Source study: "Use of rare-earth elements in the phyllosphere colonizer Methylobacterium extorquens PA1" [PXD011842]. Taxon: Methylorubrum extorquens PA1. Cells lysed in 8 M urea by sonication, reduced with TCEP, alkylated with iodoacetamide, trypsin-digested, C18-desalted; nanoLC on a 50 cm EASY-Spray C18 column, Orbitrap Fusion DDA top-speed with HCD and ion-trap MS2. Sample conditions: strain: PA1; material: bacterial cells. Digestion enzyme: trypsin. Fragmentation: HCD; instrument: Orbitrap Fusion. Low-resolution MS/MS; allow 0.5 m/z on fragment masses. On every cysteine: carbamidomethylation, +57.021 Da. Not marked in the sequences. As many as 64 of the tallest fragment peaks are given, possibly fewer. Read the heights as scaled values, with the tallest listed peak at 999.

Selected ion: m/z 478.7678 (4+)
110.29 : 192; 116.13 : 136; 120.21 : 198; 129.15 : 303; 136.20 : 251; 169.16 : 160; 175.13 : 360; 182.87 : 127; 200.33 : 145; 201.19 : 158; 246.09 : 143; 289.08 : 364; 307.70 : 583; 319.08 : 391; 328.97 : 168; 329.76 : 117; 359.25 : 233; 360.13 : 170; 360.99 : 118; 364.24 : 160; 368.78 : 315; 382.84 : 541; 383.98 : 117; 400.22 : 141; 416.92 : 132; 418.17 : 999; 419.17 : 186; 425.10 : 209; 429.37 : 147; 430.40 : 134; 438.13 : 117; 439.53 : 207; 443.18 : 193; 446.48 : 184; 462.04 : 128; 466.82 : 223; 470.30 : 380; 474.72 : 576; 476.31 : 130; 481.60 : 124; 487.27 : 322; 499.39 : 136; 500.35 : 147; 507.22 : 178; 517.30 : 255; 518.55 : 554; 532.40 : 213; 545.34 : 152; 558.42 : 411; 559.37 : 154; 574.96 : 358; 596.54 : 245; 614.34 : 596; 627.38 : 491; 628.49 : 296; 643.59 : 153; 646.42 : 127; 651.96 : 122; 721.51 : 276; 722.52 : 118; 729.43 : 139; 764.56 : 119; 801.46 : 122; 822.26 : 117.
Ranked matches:
1. IRGTAQHIADKYAQLAR (confidence 99%)
Modified residues: none
Calculated mass: 1911.0439 Da
Intensity explained: 33%
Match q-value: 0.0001
Order not shown by the fragments: I1-R2, G3-A5, A9-D10
Peak assignments: {"175.13": "y1", "246.09": "y2", "359.25": "y3", "487.27": "y4", "558.42": "y5", "721.51": "y6", "518.55": "y9²⁺", "574.96": "y10²⁺", "643.59": "y11²⁺", "822.26": "y15²⁺", "499.39": "b5", "627.38": "b6", "382.84": "b7²⁺", "439.53": "b8²⁺", "532.40": "b10²⁺", "596.54": "b11²⁺", "559.37": "y5+i", "722.52": "y6+i"}